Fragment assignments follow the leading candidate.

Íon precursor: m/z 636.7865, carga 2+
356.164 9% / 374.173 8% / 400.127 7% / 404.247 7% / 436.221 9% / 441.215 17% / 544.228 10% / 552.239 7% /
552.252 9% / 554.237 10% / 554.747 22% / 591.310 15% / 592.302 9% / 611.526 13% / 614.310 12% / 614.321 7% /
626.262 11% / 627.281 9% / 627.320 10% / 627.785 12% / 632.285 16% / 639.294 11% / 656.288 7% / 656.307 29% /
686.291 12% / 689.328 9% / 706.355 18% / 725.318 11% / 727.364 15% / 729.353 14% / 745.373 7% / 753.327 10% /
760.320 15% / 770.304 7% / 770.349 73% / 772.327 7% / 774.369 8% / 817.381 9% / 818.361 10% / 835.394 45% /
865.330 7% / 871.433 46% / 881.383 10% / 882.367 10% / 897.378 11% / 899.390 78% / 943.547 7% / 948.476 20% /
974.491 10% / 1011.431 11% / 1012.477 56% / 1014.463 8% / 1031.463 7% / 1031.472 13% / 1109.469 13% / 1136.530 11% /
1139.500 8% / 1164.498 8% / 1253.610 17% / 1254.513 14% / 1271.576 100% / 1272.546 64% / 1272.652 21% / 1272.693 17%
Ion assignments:
441.215 → y3
656.307 → y5
770.349 → y6
899.390 → y7
1012.477 → y8
374.173 → b3
552.252 → y4-NH3
706.355 → y6-CH4SO
753.327 → y6-NH3
835.394 → y7-CH4SO
881.383 → y7-H2O
882.367 → y7-NH3
948.476 → y8-CH4SO
356.164 → b3-H2O
Hits:
1) EMIENSQFM[+15.9949]K (0.99)
PTMs: oxidation on M9; Elemental formula: C53H85N13O19S2; Theoretical neutral mass: 1271.5526 Da; Error: +4.6 ppm; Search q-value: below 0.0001; Measured neutral mass: 1271.558 Da; Order taken from the database: E1-M2, S6-Q7, F8-K10

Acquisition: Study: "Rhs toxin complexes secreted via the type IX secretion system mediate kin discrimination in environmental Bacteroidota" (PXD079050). Sample organism: Chryseobacterium nematophagum. Conditions of this sample: material: culture supernatant (secreted proteins); time: overnight culture; extract: TCA precipitation. The digestion used trypsin. What were the spectra measured on? timsTOF HT.